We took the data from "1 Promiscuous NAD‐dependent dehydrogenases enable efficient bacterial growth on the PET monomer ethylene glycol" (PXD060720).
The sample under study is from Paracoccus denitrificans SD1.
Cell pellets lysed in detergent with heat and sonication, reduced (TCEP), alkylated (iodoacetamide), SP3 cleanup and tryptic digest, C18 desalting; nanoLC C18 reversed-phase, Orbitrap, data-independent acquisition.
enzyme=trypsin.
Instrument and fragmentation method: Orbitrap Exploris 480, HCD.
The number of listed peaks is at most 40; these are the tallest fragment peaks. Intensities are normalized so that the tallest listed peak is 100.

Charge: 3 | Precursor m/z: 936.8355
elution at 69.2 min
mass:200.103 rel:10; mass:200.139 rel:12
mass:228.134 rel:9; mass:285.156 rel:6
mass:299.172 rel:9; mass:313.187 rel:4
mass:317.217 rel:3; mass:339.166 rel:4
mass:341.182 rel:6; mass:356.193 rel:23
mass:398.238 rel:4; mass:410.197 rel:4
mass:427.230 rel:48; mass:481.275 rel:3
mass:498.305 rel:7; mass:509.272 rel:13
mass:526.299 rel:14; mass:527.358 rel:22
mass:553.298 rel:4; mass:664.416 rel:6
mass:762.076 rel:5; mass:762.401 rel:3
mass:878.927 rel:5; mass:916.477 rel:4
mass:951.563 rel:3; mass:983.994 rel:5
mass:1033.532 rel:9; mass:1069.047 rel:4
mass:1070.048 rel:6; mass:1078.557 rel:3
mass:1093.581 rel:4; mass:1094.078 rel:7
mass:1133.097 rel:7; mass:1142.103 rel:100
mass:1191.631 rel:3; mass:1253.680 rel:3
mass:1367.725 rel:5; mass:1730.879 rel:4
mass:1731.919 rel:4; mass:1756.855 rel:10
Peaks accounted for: {"200.10": "int. QA", "200.14": "a2", "228.13": "b2", "299.17": "int. QAV", "313.19": "int. LQA", "317.22": "y3", "339.17": "b3-NH3", "356.19": "b3", "410.20": "b4-NH3", "427.23": "b4", "498.31": "a5", "509.27": "b5-NH3", "526.30": "b5", "527.36": "y5", "553.30": "int. PPTGSI", "664.42": "y6", "951.56": "y9", "1093.58": "y21++", "1094.08": "y21++ M+1", "1133.10": "y22-H2O++", "1142.10": "y22++", "1191.63": "y23++", "1253.68": "y12", "1367.73": "y13"}
Candidate sequences:
* NLQAVPPTGSISYINNSTSSIHPIVAK | 99%
Error: +1.0 ppm | Intensity explained: 80% | Cleavages seen: 11 of 26 | Protein: Ribonucleoside-diphosphate reductase (Pden_4377, A1BA97) | Residues: 576-602 | Neutral mass: 2807.485 Da